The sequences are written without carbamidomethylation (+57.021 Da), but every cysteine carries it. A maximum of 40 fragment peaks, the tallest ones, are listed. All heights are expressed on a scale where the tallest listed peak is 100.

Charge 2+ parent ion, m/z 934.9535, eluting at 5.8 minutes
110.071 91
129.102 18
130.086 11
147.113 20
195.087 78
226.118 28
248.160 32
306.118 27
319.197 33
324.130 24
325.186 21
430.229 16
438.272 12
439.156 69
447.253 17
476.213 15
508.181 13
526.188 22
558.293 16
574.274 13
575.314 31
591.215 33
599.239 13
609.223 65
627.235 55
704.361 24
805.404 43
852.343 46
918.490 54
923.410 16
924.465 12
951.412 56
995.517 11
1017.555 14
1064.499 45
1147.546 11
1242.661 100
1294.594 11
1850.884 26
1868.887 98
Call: HGEDSTPQVLTEQQATK (firm)
Molecular formula: C77H125N23O31; Intensity explained: 93%; Cleavages seen: 14 of 16; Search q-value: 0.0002; Order not shown by the fragments: H1-G2, P7-Q8
Fragment ions: immonium H = 110.071, y(1)-H2O = 129.102, y(1)-NH3 = 130.086, y(1) = 147.113, b(2) = 195.087, internal PQ = 226.118, y(2) = 248.160, b(3)-H2O = 306.118, y(3) = 319.197, b(3) = 324.130, internal PQV = 325.186, y(4)-NH3 = 430.229, internal PQVL = 438.272, b(4) = 439.156, y(4) = 447.253, b(9) 2+ = 476.213, b(5)-H2O = 508.181, b(5) = 526.188, y(5)-NH3 = 558.293, b(11)-H2O 2+ = 574.274, y(5) = 575.314, a(6) = 599.239, b(6)-H2O = 609.223, b(6) = 627.235, y(6) = 704.361, y(7) = 805.404, b(8) = 852.343, y(8) = 918.490, b(9) = 951.412, y(9) = 1017.555, b(10) = 1064.499, b(11)-H2O = 1147.546, y(11) = 1242.661, b(12) = 1294.594, prec = 1868.887

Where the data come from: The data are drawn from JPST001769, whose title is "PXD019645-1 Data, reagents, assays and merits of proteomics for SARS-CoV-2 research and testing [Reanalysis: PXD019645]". The sample was digested using trypsin. Instrument for these spectra: Orbitrap Fusion Lumos.